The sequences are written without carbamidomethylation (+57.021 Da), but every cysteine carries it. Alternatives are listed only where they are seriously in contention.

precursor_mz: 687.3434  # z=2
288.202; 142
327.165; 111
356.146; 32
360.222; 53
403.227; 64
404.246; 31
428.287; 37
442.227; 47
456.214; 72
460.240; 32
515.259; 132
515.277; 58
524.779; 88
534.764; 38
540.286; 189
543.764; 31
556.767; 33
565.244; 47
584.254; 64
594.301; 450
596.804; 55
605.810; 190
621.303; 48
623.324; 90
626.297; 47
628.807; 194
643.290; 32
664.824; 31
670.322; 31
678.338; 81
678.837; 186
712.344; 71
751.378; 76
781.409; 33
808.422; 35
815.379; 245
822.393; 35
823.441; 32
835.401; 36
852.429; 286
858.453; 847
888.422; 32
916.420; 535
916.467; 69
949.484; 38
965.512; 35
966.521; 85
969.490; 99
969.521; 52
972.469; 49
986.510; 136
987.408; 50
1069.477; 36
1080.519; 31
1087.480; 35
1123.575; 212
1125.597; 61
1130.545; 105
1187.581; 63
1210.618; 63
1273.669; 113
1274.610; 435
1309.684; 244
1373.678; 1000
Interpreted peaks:
* 288.202 = y(2)
* 403.227 = y(3)
* 540.286 = y(4)
* 815.379 = y(6)
* 916.420 = y(7)
* 515.259 = y(8)++
* 1187.581 = y(10)
* 1274.610 = y(11)
* 623.324 = y(5)-CH4SO
* 751.378 = y(6)-CH4SO
* 852.429 = y(7)-CH4SO
* 965.512 = y(8)-CH4SO
* 1123.575 = y(10)-CH4SO
* 1210.618 = y(11)-CH4SO
* 628.807 = y(11)-H2O++
* 327.165 = b(4)-H2O
* 678.338 = p-H2O++
* 1373.678 = p
Suggested sequence: VSGTLTQM[Oxidation]HDLR
Confidence: 99%
Formula: C56H96N18O20S
Calculated monoisotopic mass: 1372.6769 Da
Matched intensity: 49%
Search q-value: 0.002
Order not fixed by the main ion series: G3-T4, Q7-M8, L11-R12
Further peaks fit a co-eluting peptide: VSSLQPEEVEKK, 2+, precursor 686.87. Ions: y(3) 404.246, b(5) 515.277, y(7) 858.453, b(9) 969.490, y(8) 986.510

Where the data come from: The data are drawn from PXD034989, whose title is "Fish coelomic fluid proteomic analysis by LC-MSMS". Proteolysis: trypsin. The instrument used was timsTOF Pro.